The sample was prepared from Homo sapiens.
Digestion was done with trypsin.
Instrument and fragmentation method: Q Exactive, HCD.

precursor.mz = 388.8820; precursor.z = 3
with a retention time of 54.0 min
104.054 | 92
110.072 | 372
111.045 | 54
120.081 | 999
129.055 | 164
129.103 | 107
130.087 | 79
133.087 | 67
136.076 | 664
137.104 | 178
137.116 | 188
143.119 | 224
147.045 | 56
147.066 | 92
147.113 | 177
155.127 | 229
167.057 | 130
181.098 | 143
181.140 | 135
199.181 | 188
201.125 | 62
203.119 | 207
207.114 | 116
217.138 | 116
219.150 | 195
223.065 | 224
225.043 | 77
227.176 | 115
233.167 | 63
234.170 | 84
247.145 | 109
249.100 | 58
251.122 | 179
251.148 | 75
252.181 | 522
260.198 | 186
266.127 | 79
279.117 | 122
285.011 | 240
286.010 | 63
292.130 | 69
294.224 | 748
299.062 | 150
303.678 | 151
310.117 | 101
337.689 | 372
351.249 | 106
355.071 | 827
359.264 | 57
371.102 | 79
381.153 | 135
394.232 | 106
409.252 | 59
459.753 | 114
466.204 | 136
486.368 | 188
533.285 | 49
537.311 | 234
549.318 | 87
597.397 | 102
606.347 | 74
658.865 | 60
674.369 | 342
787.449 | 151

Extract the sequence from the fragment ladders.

Precursor at m/z 388.8820 and 3+, hence neutral mass 1163.624 Da.

Series: y; read from: C-terminus; start: water plus a proton (19.018):
y1 181.140: +162.122 = R(+6.02)
y2 294.224: +113.084 = L/I
y3 409.252: +115.028 = D
y4 537.311: +128.059 = Q
y5 674.369: +137.058 = H
y6 787.449: +113.080 = L/I
Subtract the last y ion from the whole peptide (MH+): 377.18 = an unresolved gap

Together the steps give (377.18 Da)LHQDLR(+6), with each open stretch written as its mass. L is written for L/I.

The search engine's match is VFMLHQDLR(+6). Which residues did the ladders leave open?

- VFM: calculated 377.177, observed 377.18
Calculated mass 1163.622 Da; observed 1163.624 Da.

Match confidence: 99%
What each peak is:
104.054 → imm M
110.072 → imm H
120.081 → imm F
181.140 → y1
219.150 → a2
247.145 → b2
294.224 → y2
337.689 → y5^2+
381.153 → int(HQD)
394.232 → y6^2+
409.252 → y3
459.753 → y7^2+
533.285 → y8^2+
537.311 → y4
674.369 → y5
787.449 → y6